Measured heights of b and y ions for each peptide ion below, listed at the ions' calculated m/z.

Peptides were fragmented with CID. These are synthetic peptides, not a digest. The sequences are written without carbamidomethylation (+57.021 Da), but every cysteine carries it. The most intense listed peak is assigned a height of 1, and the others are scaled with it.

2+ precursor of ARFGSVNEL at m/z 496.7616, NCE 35
228.146 (0.118) [b2] 260.137 (0.017) [b5^2]
261.145 (0.079) [y2] 375.187 (0.146) [y3]
375.214 (0.146) [b3] 431.214 (1.000) [b8^2]
461.243 (0.069) [y8^2] 474.256 (0.405) [y4]
519.267 (0.077) [b5] 561.288 (0.018) [y5]
618.309 (0.368) [y6] 618.336 (0.368) [b6]
732.379 (0.456) [b7] 765.378 (0.153) [y7]
861.421 (0.246) [b8] 921.479 (0.001) [y8]

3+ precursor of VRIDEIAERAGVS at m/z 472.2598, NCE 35
185.134 (0.004) [b3^2] 205.118 (0.023) [y2]
245.143 (0.004) [y5^2] 262.140 (0.009) [y3]
307.169 (0.015) [b5^2] 309.664 (0.015) [y6^2]
333.177 (0.045) [y4] 345.182 (0.209) [y7^2]
363.711 (0.148) [b6^2] 369.261 (0.007) [b3]
399.229 (0.148) [b7^2] 401.725 (0.028) [y8^2]
463.751 (0.059) [b8^2] 466.246 (0.028) [y9^2]
484.288 (0.007) [b4] 489.278 (0.056) [y5]
541.801 (0.246) [b9^2] 577.320 (0.067) [b10^2]
580.301 (0.006) [y11^2] 605.831 (0.191) [b11^2]
613.330 (0.136) [b5] 618.321 (0.183) [y6]
655.365 (1.000) [b12^2] 658.352 (0.004) [y12^2]
689.358 (0.192) [y7] 726.414 (0.118) [b6]
797.452 (0.016) [b7] 802.442 (0.003) [y8]
926.494 (0.001) [b8]

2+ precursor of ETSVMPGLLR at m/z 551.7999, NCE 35
175.119 (0.063) [y1] 231.098 (0.082) [b2]
278.184 (0.023) [y5^2] 288.203 (0.171) [y2]
318.130 (0.042) [b3] 343.705 (0.049) [y6^2]
393.239 (0.042) [y7^2] 401.287 (0.057) [y3]
417.198 (0.117) [b4] 436.755 (0.070) [y8^2]
458.309 (0.210) [y4] 487.279 (0.123) [y9^2]
548.238 (0.003) [b5] 555.361 (1.000) [y5]
645.291 (0.028) [b6] 686.402 (0.907) [y6]
702.313 (0.017) [b7] 785.470 (0.103) [y7]
815.397 (0.036) [b8] 872.502 (0.236) [y8]
928.481 (0.049) [b9] 973.550 (0.544) [y9]

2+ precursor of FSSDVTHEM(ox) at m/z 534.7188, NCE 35
166.053 (0.022) [y1] 235.108 (0.272) [b2]
267.105 (0.004) [y4^2] 295.096 (0.075) [y2]
316.639 (0.015) [y5^2] 322.140 (0.012) [b3]
417.669 (0.077) [y7^2] 432.155 (0.146) [y3]
437.167 (0.097) [b4] 452.196 (0.018) [b8^2]
461.185 (0.042) [y8^2] 632.271 (0.161) [y5]
637.283 (0.033) [b6] 747.298 (0.157) [y6]
774.342 (0.059) [b7] 834.330 (1.000) [y7]
903.384 (0.087) [b8] 921.362 (0.152) [y8]

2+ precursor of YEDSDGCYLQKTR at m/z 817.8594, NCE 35
276.167 (0.074) [y2] 293.113 (0.094) [b2]
404.262 (0.169) [y3] 404.737 (0.169) [y6^2]
408.140 (0.091) [b3] 484.753 (0.011) [y7^2]
495.172 (0.026) [b4] 513.263 (0.283) [y8^2]
532.320 (0.273) [y4] 570.777 (0.063) [y9^2]
610.199 (0.215) [b5] 614.293 (0.645) [y10^2]
645.404 (0.256) [y5] 667.221 (0.016) [b6]
671.806 (0.718) [y11^2] 680.280 (0.012) [b11^2]
736.328 (0.130) [y12^2] 808.468 (0.488) [y6]
827.251 (0.012) [b7] 968.498 (0.117) [y7]
990.315 (0.032) [b8] 1025.520 (1.000) [y8]
1103.399 (0.055) [b9] 1140.547 (0.184) [y9]
1227.579 (0.107) [y10] 1231.457 (0.039) [b10]
1342.606 (0.157) [y11] 1359.552 (0.025) [b11]
1460.600 (0.044) [b12] 1471.648 (0.005) [y12]

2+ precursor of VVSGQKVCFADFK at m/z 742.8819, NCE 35
286.176 (0.013) [b3] 294.181 (0.461) [y2]
300.179 (0.008) [b6^2] 343.198 (0.027) [b4]
394.176 (0.020) [y6^2] 409.208 (0.066) [y3]
471.256 (0.070) [b5] 480.245 (0.079) [y4]
503.263 (0.020) [b9^2] 507.758 (0.013) [y8^2]
538.781 (0.026) [b10^2] 596.295 (0.112) [b11^2]
599.351 (0.060) [b6] 600.298 (0.144) [y10^2]
627.314 (0.121) [y5] 643.814 (1.000) [y11^2]
669.829 (0.045) [b12^2] 693.348 (0.180) [y12^2]
698.420 (0.225) [b7] 787.344 (0.269) [y6]
858.450 (0.051) [b8] 886.413 (0.332) [y7]
1005.519 (0.060) [b9] 1014.508 (0.209) [y8]
1076.556 (0.077) [b10] 1142.566 (0.036) [y9]
1191.583 (0.853) [b11] 1199.588 (0.065) [y10]
1286.620 (0.244) [y11] 1338.651 (0.099) [b12]
1385.688 (0.002) [y12]

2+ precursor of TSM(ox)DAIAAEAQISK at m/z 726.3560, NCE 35
234.145 (0.037) [y2] 336.122 (0.006) [b3]
347.229 (0.055) [y3] 409.224 (0.001) [y8^2]
451.149 (0.043) [b4] 475.287 (0.093) [y4]
501.285 (0.002) [y10^2] 522.186 (0.106) [b5]
546.325 (0.178) [y5] 632.316 (0.146) [y12^2]
635.271 (0.260) [b6] 675.367 (0.268) [y6]
706.308 (0.134) [b7] 746.404 (0.418) [y7]
777.345 (0.080) [b8] 817.441 (1.000) [y8]
906.387 (0.081) [b9] 930.525 (0.363) [y9]
977.424 (0.086) [b10] 1001.563 (0.078) [y10]
1105.483 (0.061) [b11] 1116.589 (0.083) [y11]
1218.567 (0.101) [b12] 1263.625 (0.013) [y12]
1305.599 (0.039) [b13]

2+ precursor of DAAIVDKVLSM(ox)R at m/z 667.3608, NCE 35
187.071 (0.013) [b2] 258.108 (0.716) [b3]
322.154 (0.030) [y2] 357.195 (0.064) [b7^2]
371.193 (0.532) [b4] 375.221 (0.056) [y6^2]
406.729 (0.007) [b8^2] 409.186 (0.326) [y3]
432.734 (0.026) [y7^2] 470.261 (0.184) [b5]
482.268 (0.226) [y8^2] 506.787 (0.179) [b10^2]
522.270 (0.448) [y4] 538.810 (0.490) [y9^2]
574.329 (0.400) [y10^2] 580.305 (0.010) [b11^2]
585.288 (0.126) [b6] 609.847 (0.818) [y11^2]
621.339 (0.511) [y5] 713.383 (0.054) [b7]
749.434 (0.618) [y6] 812.451 (0.241) [b8]
864.461 (0.811) [y7] 925.535 (0.194) [b9]
963.529 (1.000) [y8] 1012.567 (0.101) [b10]
1076.613 (0.101) [y9] 1147.650 (0.017) [y10]
1159.603 (0.017) [b11]

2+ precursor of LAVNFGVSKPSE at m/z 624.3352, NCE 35
185.128 (0.051) [b2] 235.092 (0.050) [y2]
284.197 (0.054) [b3] 332.145 (0.674) [y3]
352.185 (0.001) [y7^2] 398.240 (0.071) [b4]
425.719 (0.008) [y8^2] 458.766 (0.011) [b9^2]
460.240 (0.313) [y4] 482.740 (0.014) [y9^2]
507.293 (0.016) [b10^2] 532.275 (0.277) [y10^2]
545.308 (0.271) [b5] 547.272 (0.703) [y5]
550.809 (0.082) [b11^2] 567.793 (0.028) [y11^2]
602.330 (0.113) [b6] 646.341 (0.181) [y6]
701.398 (0.270) [b7] 703.362 (1.000) [y7]
788.430 (0.136) [b8] 850.430 (0.346) [y8]
916.525 (0.917) [b9] 964.473 (0.451) [y9]
1013.578 (0.008) [b10] 1063.542 (0.181) [y10]
1100.610 (0.075) [b11] 1134.579 (0.024) [y11]

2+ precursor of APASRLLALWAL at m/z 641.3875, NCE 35
203.139 (0.016) [y2] 240.134 (0.002) [b3]
327.166 (0.131) [b4] 355.221 (0.007) [b7^2]
389.218 (0.080) [y3] 447.282 (0.029) [b9^2]
478.308 (0.004) [y8^2] 483.267 (0.012) [b5]
502.302 (0.040) [y4] 521.824 (0.011) [y9^2]
540.322 (0.180) [b10^2] 557.343 (0.017) [y10^2]
573.340 (0.042) [y5] 575.840 (1.000) [b11^2]
596.352 (0.068) [b6] 686.424 (0.010) [y6]
709.436 (0.084) [b7] 780.473 (0.066) [b8]
893.557 (0.207) [b9] 955.609 (0.166) [y8]
1042.641 (0.005) [y9] 1079.636 (0.044) [b10]
1150.673 (0.063) [b11] 1210.731 (0.001) [y11]

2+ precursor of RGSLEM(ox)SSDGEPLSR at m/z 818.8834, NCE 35
262.151 (0.003) [y2] 301.162 (0.005) [b3]
375.235 (0.008) [y3] 387.193 (0.001) [y7^2]
414.246 (0.014) [b4] 430.709 (0.004) [y8^2]
432.698 (0.002) [b8^2] 472.288 (0.477) [y4]
474.225 (0.004) [y9^2] 490.211 (0.006) [b9^2]
518.722 (0.004) [b10^2] 543.289 (0.110) [b5]
583.243 (0.015) [b11^2] 601.330 (0.014) [y5]
612.264 (0.002) [y11^2] 631.770 (0.007) [b12^2]
658.352 (1.000) [y6] 688.312 (0.010) [b13^2]
690.324 (0.018) [b6] 712.322 (0.007) [y13^2]
731.828 (0.018) [b14^2] 773.379 (0.047) [y7]
777.356 (0.016) [b7] 860.411 (0.012) [y8]
864.388 (0.010) [b8] 947.443 (0.019) [y9]
979.415 (0.612) [b9] 1036.436 (0.009) [b10]
1094.478 (0.047) [y10] 1165.479 (0.313) [b11]
1223.521 (0.001) [y11] 1262.532 (0.006) [b12]
1336.605 (0.003) [y12] 1375.616 (0.016) [b13]
1423.637 (0.004) [y13] 1462.648 (0.019) [b14]
1480.658 (0.020) [y14]

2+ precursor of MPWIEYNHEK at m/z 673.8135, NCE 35
229.101 (0.017) [b2] 276.155 (0.031) [y2]
345.664 (0.003) [y5^2] 410.185 (0.009) [y6^2]
413.214 (0.050) [y3] 415.180 (0.278) [b3]
466.727 (0.010) [y7^2] 527.257 (0.135) [y4]
528.264 (0.134) [b4] 536.239 (0.041) [b8^2]
559.767 (0.573) [y8^2] 600.761 (0.144) [b9^2]
608.293 (1.000) [y9^2] 657.307 (0.138) [b5]
690.321 (0.220) [y5] 819.363 (0.625) [y6]
820.370 (0.161) [b6] 932.447 (0.432) [y7]
934.413 (0.033) [b7] 1071.472 (0.084) [b8]
1118.526 (0.328) [y8] 1200.514 (0.066) [b9]
1215.579 (0.111) [y9]